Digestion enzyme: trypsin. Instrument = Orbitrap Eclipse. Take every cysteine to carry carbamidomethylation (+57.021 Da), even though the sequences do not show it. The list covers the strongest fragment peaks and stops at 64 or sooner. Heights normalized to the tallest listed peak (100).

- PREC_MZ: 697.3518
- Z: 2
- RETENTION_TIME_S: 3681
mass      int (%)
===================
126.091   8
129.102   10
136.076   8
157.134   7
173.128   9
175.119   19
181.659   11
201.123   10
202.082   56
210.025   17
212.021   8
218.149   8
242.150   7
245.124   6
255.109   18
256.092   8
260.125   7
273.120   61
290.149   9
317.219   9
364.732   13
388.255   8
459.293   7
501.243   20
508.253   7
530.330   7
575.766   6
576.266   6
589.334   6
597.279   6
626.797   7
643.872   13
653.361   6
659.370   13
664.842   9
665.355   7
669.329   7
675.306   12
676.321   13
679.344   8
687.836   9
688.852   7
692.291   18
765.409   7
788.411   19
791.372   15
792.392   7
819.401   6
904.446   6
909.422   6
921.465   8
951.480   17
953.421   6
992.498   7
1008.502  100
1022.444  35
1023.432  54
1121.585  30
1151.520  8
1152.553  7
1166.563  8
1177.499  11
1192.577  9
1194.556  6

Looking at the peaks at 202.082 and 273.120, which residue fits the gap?
Subtraction gives 71.038, which matches the residue mass of alanine (A) (71.037).

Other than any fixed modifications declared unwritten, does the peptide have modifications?
No modifications to list.

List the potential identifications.
NSAIGYEEAAAVAK (99%)

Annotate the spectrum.
129.102 y1-H2O | 136.076 Y immonium | 201.123 y2-NH3 | 202.082 b2 | 218.149 y2 | 242.150 int AIG | 245.124 a3 | 255.109 b3-H2O | 256.092 b3-NH3 | 273.120 b3 | 317.219 y3 | 388.255 y4 | 459.293 y5 | 530.330 y6 | 659.370 y7 | 788.411 y8 | 951.480 y9 | 1008.502 y10 | 1121.585 y11

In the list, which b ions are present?
b2 and b3.

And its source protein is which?
Fumarate hydratase class II (fumC, P9WN93), residues 413 to 426.

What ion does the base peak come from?
Peak at m/z 1008.502, assigned y10: the last 10 residues (GYEEAAAVAK), charge 1+.

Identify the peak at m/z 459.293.
The peak at m/z 459.293 is the ion y5, which here means the last 5 residues (AAVAK), charge 1+.